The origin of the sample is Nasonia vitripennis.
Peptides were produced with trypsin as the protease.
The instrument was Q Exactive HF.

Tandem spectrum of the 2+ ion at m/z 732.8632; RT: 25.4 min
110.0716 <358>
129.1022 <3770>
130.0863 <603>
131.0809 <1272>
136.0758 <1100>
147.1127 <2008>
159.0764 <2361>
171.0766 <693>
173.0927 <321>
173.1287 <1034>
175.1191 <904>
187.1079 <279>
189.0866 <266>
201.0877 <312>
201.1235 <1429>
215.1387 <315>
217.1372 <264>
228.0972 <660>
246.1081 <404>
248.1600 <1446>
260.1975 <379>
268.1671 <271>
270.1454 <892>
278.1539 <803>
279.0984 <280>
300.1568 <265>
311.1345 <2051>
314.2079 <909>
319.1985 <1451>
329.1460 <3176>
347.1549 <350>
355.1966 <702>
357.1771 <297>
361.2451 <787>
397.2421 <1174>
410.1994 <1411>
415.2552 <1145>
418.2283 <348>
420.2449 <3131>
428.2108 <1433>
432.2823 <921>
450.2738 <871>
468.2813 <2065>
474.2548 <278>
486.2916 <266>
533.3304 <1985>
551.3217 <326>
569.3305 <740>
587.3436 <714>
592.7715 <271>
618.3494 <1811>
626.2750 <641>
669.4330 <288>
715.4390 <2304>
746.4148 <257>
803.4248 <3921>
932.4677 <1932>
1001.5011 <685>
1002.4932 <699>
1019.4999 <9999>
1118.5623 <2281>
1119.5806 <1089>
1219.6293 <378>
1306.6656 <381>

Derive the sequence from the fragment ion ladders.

The precursor has m/z 732.8632 and charge 2+, which gives a neutral mass of 1463.712 Da.

y series from the C-terminal end, starting value H2O + H+ (19.018):
y1 147.1127: +128.0949 = K
y2 260.1975: +113.0848 = L/I
y3 361.2451: +101.0476 = T
y4 432.2823: +71.0372 = A
y? 618.3494: +186.0671 = possibly W, or A + D, or E + G (order not shown)
y? 803.4248: +185.0754 = possibly A + N, or G + Q (order not shown)
y? 932.4677: +129.0429 = E
y? 1019.4999: +87.0322 = S
y? 1118.5623: +99.0624 = V
y? 1219.6293: +101.0670 = T
y? 1306.6656: +87.0363 = S
Remaining mass between the last y ion and MH+: 158.05 = possibly A + S, or G + T (order not shown)

Stepping through the b ions from the N-terminus, beginning from a proton (1.007):
b2 159.0764: +158.0691 = possibly A + S, or G + T (order not shown)
b3 246.1081: +87.0317 = S
b4 347.1549: +101.0468 = T

Partial sequence: [gap 158.0691]STVSE[gap 185.0754][gap 186.0671]ATLK. I and L are not distinguished.

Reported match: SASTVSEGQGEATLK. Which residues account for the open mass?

The gap of 158.0691 is SA, calculated 158.069.
The gap of 185.0754 is GQ, calculated 185.080.
The gap of 186.0671 is GE, calculated 186.064.
Calculated mass 1463.710 Da; observed 1463.712 Da.

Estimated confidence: high, 99%
Fragment annotation:
mz,ion
129.10,y1-18
130.09,y1-17
131.08,a2
147.11,y1
159.08,b2
171.08,internal-ST-18
173.09,internal-AT
173.13,internal-TV-28
187.11,internal-VS
189.09,internal-ST
201.09,internal-EA
201.12,internal-TV
215.14,internal-TL
228.10,b3-18
246.11,b3
260.20,y2
329.15,b4-18
347.15,b4
361.25,y3
415.26,y4-17
428.21,b5-18
432.28,y4
618.35,y6
803.42,y8
932.47,y9
1001.50,y10-18
1019.50,y10
1118.56,y11
1219.63,y12
1306.67,y13